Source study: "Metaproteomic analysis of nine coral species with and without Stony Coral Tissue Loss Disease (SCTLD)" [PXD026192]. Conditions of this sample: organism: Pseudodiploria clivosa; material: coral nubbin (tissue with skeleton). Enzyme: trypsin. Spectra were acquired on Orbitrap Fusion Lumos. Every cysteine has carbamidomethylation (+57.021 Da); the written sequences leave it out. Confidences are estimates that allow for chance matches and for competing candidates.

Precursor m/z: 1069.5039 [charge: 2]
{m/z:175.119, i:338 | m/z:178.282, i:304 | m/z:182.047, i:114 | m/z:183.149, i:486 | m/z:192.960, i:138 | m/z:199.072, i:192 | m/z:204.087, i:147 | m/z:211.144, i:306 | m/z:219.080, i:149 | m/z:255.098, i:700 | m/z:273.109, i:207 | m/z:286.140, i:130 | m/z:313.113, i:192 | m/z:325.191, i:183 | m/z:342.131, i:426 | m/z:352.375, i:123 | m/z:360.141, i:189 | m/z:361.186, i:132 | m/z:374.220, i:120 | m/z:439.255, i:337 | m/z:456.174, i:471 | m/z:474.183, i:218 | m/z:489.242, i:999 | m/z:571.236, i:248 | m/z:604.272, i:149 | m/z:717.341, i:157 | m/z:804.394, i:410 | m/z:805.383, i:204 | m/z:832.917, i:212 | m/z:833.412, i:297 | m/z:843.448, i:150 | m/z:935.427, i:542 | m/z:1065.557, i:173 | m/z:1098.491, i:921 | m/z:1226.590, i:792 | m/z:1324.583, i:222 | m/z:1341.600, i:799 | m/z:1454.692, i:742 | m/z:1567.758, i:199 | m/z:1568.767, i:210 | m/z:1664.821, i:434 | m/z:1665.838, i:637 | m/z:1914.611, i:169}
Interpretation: (+42.01)-TESNPLLDKYMSLDQGER
Posterior probability: 90%
Modifications: acetylation on the N-terminus | Elemental formula: C90H144N24O34S | Calculated monoisotopic mass: 2136.9997 Da | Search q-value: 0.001 | Order not fixed by the main ion series: T1-E2, G16-E17
Assignments:
{m/z:175.119, i:338, ann:y(1) | m/z:178.282, i:304, ann:none | m/z:182.047, i:114, ann:none | m/z:183.149, i:486, ann:int. PL-28 | m/z:192.960, i:138, ann:none | m/z:199.072, i:192, ann:none | m/z:204.087, i:147, ann:none | m/z:211.144, i:306, ann:int. PL | m/z:219.080, i:149, ann:int. MS | m/z:255.098, i:700, ann:b(2)-18 | m/z:273.109, i:207, ann:b(2) | m/z:286.140, i:130, ann:none | m/z:313.113, i:192, ann:none | m/z:325.191, i:183, ann:none | m/z:342.131, i:426, ann:b(3)-18 | m/z:352.375, i:123, ann:none | m/z:360.141, i:189, ann:b(3) | m/z:361.186, i:132, ann:y(3) | m/z:374.220, i:120, ann:none | m/z:439.255, i:337, ann:int. PLLD | m/z:456.174, i:471, ann:b(4)-18 | m/z:474.183, i:218, ann:b(4) | m/z:489.242, i:999, ann:y(4) | m/z:571.236, i:248, ann:b(5) | m/z:604.272, i:149, ann:y(5) | m/z:717.341, i:157, ann:y(6) | m/z:804.394, i:410, ann:y(7) | m/z:805.383, i:204, ann:none | m/z:832.917, i:212, ann:y(14)^2+ | m/z:833.412, i:297, ann:y(14)^2+ iso1 | m/z:843.448, i:150, ann:none | m/z:935.427, i:542, ann:y(8) | m/z:1065.557, i:173, ann:none | m/z:1098.491, i:921, ann:y(9) | m/z:1226.590, i:792, ann:y(10) | m/z:1324.583, i:222, ann:y(11)-17 | m/z:1341.600, i:799, ann:y(11) | m/z:1454.692, i:742, ann:y(12) | m/z:1567.758, i:199, ann:y(13) | m/z:1568.767, i:210, ann:y(13) iso1 | m/z:1664.821, i:434, ann:y(14) | m/z:1665.838, i:637, ann:y(14) iso1 | m/z:1914.611, i:169, ann:none}